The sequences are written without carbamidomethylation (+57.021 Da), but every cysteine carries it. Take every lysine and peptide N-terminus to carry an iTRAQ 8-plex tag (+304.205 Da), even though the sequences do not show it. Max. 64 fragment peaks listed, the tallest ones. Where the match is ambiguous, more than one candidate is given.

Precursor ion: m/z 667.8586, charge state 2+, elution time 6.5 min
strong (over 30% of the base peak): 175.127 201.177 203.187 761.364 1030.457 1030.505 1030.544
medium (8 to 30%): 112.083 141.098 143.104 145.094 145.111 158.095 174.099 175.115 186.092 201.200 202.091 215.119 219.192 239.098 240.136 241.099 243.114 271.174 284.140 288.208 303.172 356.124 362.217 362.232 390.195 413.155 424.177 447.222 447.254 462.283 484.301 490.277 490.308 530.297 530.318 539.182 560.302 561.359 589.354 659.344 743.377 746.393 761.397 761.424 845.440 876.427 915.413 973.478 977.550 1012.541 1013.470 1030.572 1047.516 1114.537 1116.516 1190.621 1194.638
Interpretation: GQVSEGGQLR
Confidence in the match: almost certain
Precursor error: -17.2 ppm; Matched intensity: 24%; Bonds covered: 7 of 9; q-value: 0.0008; From protein: Sorting nexin-27 (Snx27, Q8K4V4); Residues: 57-66; Species: Rattus norvegicus; Stretches of unproven order: G6-Q8
Ions assigned:
175.12: y1
288.21: y2
530.30: y5
659.34: y6
746.39: y7
845.44: y8
362.23: b1
589.35: b3
1047.52: b8
158.10: y1-NH3
271.17: y2-NH3
1030.51: b8-NH3
561.36: a3

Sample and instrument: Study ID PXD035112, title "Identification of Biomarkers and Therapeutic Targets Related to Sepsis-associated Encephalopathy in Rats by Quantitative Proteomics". The sample analysed here came from Rattus norvegicus. The sample: strain: Sprague-Dawley; material: whole brain tissue; time: 24 h after surgery; mixed groups: cecal ligation and puncture sepsis and sham surgery. Peptides were produced with trypsin as the protease. The peptides were measured on TripleTOF 5600.